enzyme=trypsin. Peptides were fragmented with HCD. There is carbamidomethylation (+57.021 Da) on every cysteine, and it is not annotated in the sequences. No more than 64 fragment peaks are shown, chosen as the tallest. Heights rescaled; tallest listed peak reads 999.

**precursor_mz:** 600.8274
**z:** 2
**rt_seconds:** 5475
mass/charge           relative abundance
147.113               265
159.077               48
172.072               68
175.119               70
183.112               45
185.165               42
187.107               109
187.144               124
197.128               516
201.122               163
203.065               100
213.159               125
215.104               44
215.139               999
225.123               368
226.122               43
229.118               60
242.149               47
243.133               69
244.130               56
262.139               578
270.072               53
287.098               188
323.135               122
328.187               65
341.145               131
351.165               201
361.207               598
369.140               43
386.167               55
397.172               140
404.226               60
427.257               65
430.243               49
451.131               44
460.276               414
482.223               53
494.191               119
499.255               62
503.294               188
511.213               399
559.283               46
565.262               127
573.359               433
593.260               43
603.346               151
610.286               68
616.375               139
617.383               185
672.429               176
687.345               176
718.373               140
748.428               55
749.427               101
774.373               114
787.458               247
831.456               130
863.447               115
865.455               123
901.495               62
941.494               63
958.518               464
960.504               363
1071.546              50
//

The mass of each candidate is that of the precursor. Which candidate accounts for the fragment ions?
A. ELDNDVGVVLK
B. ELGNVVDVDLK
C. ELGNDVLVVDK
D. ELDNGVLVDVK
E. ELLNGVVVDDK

C - ELGNDVLVVDK.

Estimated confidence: secure
Annotation: 147.113 is y1, 262.139 is y2, 361.207 is y3, 460.276 is y4, 573.359 is y5, 672.429 is y6, 787.458 is y7, 901.495 is y8, 958.518 is y9, 243.133 is b2, 244.130 is y2-H2O, 941.494 is y9-NH3, 225.123 is b2-H2O, 397.172 is b4-NH3, 511.213 is b5-H2O, 610.286 is b6-H2O, 215.139 is a2, 172.072 is int. GN, 185.165 is int. VL-CO, 187.107 is int. DV-CO, 213.159 is int. VL, 215.104 is int. DV, 287.098 is int. GND, 328.187 is int. DVL, 386.167 is int. GNDV, 427.257 is int. DVLV